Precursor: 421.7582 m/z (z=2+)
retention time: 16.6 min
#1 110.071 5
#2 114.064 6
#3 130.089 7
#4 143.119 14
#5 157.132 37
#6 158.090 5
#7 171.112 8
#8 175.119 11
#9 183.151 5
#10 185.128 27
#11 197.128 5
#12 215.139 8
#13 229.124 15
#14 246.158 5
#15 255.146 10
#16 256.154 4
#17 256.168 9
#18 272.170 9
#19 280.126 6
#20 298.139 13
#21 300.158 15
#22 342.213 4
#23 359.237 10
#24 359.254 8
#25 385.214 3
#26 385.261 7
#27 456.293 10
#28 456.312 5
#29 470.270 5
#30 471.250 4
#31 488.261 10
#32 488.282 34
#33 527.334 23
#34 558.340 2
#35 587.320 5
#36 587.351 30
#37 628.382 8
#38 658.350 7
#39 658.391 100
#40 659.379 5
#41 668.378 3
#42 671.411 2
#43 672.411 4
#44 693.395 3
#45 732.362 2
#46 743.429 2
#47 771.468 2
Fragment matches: 658.391 [y6] | 157.132 [a2] | 488.282 [y4] | 587.351 [y5] | 185.128 [b2] | 300.158 [internal AVE] | 143.119 [internal AV-CO] | 175.119 [y1] | 359.237 [y3] | 256.168 [b3] | 171.112 [internal AV] | 470.270 [y4-H2O] | 158.090 [y1-NH3] | 246.158 [y2] | 342.213 [y3-NH3] | 471.250 [y4-NH3] | 771.468 [y7]
Proposed sequence: ALAVEIAR, very high, 99%
Mods: none
Elemental formula: C37H67N11O11
Calculated monoisotopic mass: 841.5022 Da
Matched intensity: 62%
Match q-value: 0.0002
Order not fixed by the main ion series: none

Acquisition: Sample conditions: organism: Mycobacterium bovis BCG; medium: Sauton medium; extract: SDS-PAGE gel band, in-gel trypsin digest. Proteins were cut into peptides with trypsin. The mass spectrometer was TripleTOF 5600.